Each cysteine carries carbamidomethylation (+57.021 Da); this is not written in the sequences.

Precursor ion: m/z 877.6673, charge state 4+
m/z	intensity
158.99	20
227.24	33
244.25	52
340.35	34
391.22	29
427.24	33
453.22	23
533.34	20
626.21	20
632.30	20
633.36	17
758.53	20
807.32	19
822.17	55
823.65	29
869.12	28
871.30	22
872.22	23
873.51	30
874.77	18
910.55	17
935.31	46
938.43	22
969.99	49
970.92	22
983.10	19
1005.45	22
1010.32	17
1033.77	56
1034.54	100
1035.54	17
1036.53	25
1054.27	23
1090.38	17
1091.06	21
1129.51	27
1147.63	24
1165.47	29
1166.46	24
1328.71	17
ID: CTLEAGAM[Oxidation]TFHYIIEQGVCYLVLCEAAFPK, probability 90%
Mods: oxidation on M8; Chemical formula: C157H239N37O46S4; Share of listed intensity explained: 39%; Backbone bonds with an ion: 8 of 29; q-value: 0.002; Protein: Vesicle-trafficking protein SEC22b (SEC22B, O75396); Residues: 52-81; Taxon: Homo sapiens; Precursor neutral mass: 3506.640 Da; Residues the ladder does not order: C1-G6, A7-G17, V18-Y20, L23-E25, P29-K30
Peak labels:
y2	244.25
y3	391.22
y5	533.34
y8	935.31
y9	1034.54
y10	1147.63
b6	632.30
b17^2	969.99
y10-H2O	1129.51
y15-H2O^2 or b15-NH3^2	869.12
prec-H2O^4	873.51
y9 isotope	1035.54

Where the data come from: The study's record names Homo sapiens and Human coronavirus OC43. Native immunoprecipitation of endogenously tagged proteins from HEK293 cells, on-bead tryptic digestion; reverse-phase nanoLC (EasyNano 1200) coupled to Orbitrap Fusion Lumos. Sample details: strain: HEK293; material: cells. Protease: trypsin. Spectra were acquired by HCD fragmentation; the instrument was Orbitrap Fusion Lumos. Fragments were measured at unit resolution, so match them within 0.5 m/z.